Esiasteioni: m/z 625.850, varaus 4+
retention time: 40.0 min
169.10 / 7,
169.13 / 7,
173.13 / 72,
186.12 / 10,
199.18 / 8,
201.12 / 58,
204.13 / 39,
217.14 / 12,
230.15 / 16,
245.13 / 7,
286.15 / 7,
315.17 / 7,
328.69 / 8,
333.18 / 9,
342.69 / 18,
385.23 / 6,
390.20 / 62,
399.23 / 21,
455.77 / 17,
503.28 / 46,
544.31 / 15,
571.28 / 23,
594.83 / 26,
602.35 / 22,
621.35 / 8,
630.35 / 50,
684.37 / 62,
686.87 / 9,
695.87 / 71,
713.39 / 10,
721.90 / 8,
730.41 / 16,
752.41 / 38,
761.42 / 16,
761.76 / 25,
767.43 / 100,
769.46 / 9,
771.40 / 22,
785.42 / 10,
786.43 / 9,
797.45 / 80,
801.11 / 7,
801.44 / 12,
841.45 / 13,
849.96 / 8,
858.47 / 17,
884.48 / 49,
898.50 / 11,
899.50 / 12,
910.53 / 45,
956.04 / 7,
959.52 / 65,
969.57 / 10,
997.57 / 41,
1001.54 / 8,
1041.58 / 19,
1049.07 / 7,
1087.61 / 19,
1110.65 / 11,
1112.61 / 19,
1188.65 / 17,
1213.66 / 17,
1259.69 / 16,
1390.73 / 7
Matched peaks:
* 204.13 = y1 +K[Carbamidomethyl]
* 333.18 = y2 +E
* 390.20 = y3 +G
* 503.28 = y4 +L
* 602.35 = y5 +V
* 730.41 = y6 +Q
* 858.47 = y7 +Q
* 959.52 = y8 +T
* 1087.61 = y9 +K
* 544.31 = y9^2+
* 1188.65 = y10 +T
* 594.83 = y10^2+
* 1259.69 = y11 +A
* 630.35 = y11^2+
* 1390.73 = y12 +M
* 695.87 = y12^2+
* 752.41 = y13^2+ +I
* 767.43 = y20^3+
* 801.11 = y21^3+ +T
* 201.12 = b2 +VT
* 771.40 = b7
* 884.48 = b8 +I
* 997.57 = b9 +I
* 1110.65 = b10 +I
* 621.35 = b11^2+ +M
* 186.12 = y1-H2O
* 315.17 = y2-H2O
* 713.39 = y6-NH3
* 841.45 = y7-NH3
* 686.87 = y12-H2O^2+
* 173.13 = a2
* 969.57 = a9
* 217.14 = internal IM-CO
* 230.15 = internal TK
* 245.13 = internal IM
* 571.28 = internal PSRTE
* 684.37 = internal PSRTEI
* 801.44 = y21^3+ 13C
Sequence: VTPSRTEIIIMATKTQQVLGEK[Carbamidomethyl] 0.75

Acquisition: Source organism: Drosophila melanogaster. Experimental condition: material: ovary; genotype: transgenic Zucchini-TurboID; treatment: bait: Zucchini-TurboID; extract: streptavidin-enriched biotinylated peptides. Protease: trypsin. Peptides were fragmented with HCD and the spectra were recorded on Orbitrap Eclipse.